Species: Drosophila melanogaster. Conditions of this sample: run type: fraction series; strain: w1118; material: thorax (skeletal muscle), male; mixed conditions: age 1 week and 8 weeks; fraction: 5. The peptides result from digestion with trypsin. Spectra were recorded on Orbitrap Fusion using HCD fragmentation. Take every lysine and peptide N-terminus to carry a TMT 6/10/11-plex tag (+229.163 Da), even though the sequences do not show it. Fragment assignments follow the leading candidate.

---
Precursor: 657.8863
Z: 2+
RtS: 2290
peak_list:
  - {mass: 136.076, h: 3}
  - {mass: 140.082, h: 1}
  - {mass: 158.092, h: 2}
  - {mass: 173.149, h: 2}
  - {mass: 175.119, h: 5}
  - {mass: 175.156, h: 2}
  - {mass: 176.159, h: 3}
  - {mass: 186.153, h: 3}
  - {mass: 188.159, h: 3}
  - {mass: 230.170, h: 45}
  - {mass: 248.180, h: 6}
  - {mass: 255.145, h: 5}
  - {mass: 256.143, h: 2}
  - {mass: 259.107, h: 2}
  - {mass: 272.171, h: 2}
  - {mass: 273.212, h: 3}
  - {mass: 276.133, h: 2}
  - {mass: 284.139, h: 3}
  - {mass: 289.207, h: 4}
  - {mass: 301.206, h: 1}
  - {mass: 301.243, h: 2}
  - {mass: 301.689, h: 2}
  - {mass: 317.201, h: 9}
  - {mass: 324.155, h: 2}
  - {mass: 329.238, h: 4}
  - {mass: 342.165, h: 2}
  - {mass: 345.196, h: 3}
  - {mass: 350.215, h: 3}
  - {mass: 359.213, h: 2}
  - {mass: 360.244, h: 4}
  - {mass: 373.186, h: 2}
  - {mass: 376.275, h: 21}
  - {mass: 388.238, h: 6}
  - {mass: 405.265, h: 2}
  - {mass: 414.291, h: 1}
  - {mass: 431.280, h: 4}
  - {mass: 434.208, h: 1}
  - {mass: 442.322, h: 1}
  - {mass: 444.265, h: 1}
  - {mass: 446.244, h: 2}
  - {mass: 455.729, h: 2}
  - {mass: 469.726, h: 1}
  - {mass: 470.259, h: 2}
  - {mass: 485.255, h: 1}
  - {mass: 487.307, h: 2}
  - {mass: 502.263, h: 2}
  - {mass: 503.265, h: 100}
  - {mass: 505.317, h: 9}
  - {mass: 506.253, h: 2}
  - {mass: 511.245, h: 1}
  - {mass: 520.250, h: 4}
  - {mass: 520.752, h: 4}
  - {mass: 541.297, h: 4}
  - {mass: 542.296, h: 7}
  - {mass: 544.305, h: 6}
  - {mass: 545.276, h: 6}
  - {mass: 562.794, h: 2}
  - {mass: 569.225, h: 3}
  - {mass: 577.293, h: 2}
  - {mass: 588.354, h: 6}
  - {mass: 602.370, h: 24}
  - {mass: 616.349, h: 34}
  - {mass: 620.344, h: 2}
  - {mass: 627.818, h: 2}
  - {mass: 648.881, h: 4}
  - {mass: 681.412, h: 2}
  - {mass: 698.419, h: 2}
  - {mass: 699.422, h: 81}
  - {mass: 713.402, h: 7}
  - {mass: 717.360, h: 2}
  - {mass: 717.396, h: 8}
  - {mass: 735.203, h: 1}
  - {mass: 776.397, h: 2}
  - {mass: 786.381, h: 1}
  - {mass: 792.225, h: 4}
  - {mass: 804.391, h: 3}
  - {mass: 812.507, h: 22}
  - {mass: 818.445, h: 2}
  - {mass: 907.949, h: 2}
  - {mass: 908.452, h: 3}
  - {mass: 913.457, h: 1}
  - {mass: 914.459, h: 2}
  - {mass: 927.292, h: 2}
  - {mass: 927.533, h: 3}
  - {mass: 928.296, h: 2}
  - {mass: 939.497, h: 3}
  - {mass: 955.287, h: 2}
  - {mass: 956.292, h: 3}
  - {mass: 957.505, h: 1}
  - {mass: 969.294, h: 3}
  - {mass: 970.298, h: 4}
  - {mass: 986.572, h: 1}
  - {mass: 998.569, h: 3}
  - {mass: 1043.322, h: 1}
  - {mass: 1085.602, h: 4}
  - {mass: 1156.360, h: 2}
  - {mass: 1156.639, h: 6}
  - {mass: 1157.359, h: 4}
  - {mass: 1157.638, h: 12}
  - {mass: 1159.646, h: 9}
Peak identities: [(376.275, "y(1)"), (505.317, "y(2)"), (602.370, "y(3)"), (699.422, "y(4)"), (350.215, "y(4) 2+"), (812.507, "y(5)"), (927.533, "y(6)"), (998.569, "y(7)"), (317.201, "b(1)"), (388.238, "b(2)"), (503.265, "b(3)"), (616.349, "b(4)"), (713.402, "b(5)"), (939.497, "b(7)"), (487.307, "y(2)-H2O"), (681.412, "y(4)-H2O"), (485.255, "b(3)-H2O"), (289.207, "a(1)"), (360.244, "a(2)"), (588.354, "a(4)"), (648.881, "precursor-H2O 2+"), (324.155, "internal PPE"), (230.170, "tag ion")]
Possible peptides:
* SADLPPEK - 99%
Chemical formula: C53[13C]8H101N11[15N]2O18
Theoretical neutral mass: 1313.7597 Da
Precursor error: -1.2 ppm
Bonds covered: 7 of 7
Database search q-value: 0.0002
Protein's organism: Drosophila melanogaster
Residues whose order the peaks leave open: none